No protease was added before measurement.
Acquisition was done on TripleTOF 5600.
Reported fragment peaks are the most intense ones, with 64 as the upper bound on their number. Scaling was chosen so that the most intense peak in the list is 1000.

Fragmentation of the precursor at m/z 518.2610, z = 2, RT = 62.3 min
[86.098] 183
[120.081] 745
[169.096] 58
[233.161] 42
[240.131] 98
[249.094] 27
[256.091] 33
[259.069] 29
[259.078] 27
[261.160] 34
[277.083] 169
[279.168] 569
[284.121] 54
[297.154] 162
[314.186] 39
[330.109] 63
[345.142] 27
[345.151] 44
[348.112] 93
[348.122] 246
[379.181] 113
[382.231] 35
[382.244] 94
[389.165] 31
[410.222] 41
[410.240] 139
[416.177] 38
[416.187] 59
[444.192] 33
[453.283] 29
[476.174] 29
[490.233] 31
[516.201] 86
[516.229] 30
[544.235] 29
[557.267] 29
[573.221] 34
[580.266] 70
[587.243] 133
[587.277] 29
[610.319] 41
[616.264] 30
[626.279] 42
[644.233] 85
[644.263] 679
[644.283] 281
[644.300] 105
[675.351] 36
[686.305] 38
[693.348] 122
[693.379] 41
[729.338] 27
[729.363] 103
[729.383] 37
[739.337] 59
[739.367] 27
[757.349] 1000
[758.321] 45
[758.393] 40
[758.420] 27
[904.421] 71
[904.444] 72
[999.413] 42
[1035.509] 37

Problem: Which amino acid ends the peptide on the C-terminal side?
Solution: Leucine or isoleucine, i.e. L/I.

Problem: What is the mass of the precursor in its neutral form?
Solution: In daltons, 1034.507, from (m/z − 1.00728) × 2.

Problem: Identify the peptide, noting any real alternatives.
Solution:
  M[Oxidation]EAPAAGLFL - very high, 98%

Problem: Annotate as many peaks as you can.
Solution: b8 757.349 | Imm-F 120.081 | b7 644.263 | y2 279.168 | b3 348.122 | Imm-L/I 86.098 | b2 277.083 | int(PAAG) 297.154 | int(PAAGL) 410.240 | b6 587.243 | b8-CH4SO 693.348 | a8 729.363 | int(APA) 240.131 | b5 516.201 | b9 904.421 | b7-CH4SO 580.266 | b3-H2O 330.109 | b8-H2O 739.337 | int(AP) 169.096 | b3-CH4SO 284.121 | precursor 1035.509 | y2-H2O 261.160 | a7 616.264 | a2 249.094 | b2-H2O 259.078

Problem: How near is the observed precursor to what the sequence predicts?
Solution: By calculation the m/z is 518.2626, which means an error of -3.1 ppm.

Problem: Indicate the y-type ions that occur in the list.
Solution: y2.